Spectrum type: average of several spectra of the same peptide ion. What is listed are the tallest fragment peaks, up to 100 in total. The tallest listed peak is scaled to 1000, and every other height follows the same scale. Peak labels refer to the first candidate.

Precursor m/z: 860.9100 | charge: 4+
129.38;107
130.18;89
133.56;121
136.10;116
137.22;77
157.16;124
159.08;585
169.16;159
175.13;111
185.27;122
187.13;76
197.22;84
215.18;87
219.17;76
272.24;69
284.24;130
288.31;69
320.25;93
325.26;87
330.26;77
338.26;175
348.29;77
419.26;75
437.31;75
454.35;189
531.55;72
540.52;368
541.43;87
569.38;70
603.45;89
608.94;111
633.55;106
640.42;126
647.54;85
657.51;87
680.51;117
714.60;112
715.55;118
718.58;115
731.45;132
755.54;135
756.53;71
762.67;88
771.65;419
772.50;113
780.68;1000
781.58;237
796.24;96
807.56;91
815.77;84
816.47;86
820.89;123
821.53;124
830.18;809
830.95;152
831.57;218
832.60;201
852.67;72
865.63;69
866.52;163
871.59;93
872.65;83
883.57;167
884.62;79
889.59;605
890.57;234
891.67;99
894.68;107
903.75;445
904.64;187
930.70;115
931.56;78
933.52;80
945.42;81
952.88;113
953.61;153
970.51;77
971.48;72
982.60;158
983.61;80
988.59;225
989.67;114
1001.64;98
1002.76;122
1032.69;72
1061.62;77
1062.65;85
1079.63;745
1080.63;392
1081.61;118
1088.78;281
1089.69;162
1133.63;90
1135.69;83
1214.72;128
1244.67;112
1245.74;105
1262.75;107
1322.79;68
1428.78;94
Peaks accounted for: y2 +HK (284.24); y4 +GL (454.35); y5 +D (569.38); y6 +A (640.42); y7 +D (755.54); y8 +Q (883.57); y9 +V (982.60); y10 +P (1079.63); y10++ (540.52); y11++ +W (633.55); y12 +G (1322.79); b3 +EAH (338.26); b4 +V (437.31); b4++ (219.17); b11 (1244.67); b14++ +SLD (780.68); b15++ +V (830.18); b16++ +F (903.75); b18++ +VV (1002.76); b20++ +DG (1088.78); y8-H2O (865.63); y8-NH3 (866.52); y10-H2O (1061.62); y10-NH3 (1062.65); b3-H2O (320.25); b4-H2O (419.26); b16-H2O++ (894.68); immonium Y (136.10); immonium W (159.08); y7 isotope (756.53); y8 isotope (884.62); y9 isotope (983.61); y10 isotope (1080.63); b11 isotope (1245.74)
Leading candidate: EAHVFSTHDGYSLDVFVVDGWPVQDADGLHK (98%)
Mods: none; Elemental formula: C156H222N40O49; Matched intensity: 48%

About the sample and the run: The sample derives from Zea mays. Fragmentation mode: HCD. The fragment scans are low resolution (about ±0.5 m/z).